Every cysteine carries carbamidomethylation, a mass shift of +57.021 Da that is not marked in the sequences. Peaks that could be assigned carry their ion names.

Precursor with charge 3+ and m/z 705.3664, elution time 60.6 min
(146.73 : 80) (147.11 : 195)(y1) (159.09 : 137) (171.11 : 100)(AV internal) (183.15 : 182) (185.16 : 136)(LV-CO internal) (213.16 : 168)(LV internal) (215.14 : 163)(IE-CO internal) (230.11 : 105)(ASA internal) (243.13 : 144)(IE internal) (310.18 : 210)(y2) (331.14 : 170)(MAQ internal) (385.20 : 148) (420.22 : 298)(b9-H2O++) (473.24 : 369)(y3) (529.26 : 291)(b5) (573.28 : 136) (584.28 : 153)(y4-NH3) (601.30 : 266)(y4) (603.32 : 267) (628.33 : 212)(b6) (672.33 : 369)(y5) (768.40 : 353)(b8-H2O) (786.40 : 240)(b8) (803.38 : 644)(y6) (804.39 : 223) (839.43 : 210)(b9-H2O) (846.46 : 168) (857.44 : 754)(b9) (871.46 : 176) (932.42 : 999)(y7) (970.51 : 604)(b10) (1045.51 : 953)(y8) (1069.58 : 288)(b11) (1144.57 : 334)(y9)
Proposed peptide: DKDAVVASALVIEMAQYYK
Match probability: 99%
Other candidates: -
Chemical formula: C95H152N22O30S; Precursor error: +0.4 ppm; Matched intensity: 85%; Backbone bonds with an ion: 13 of 18; Taxon: Pseudoramibacter alactolyticus; Observed mass: 2113.077 Da; Residues the ladder does not order: D1-V5, A7-S8

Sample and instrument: Species in the dataset: Anaerostipes caccae and Pseudoramibacter alactolyticus. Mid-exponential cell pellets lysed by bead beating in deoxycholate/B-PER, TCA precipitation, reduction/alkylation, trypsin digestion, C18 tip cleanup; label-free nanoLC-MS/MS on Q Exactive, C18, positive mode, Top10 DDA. The protease used was trypsin. Acquisition details: instrument Q Exactive, fragmentation HCD.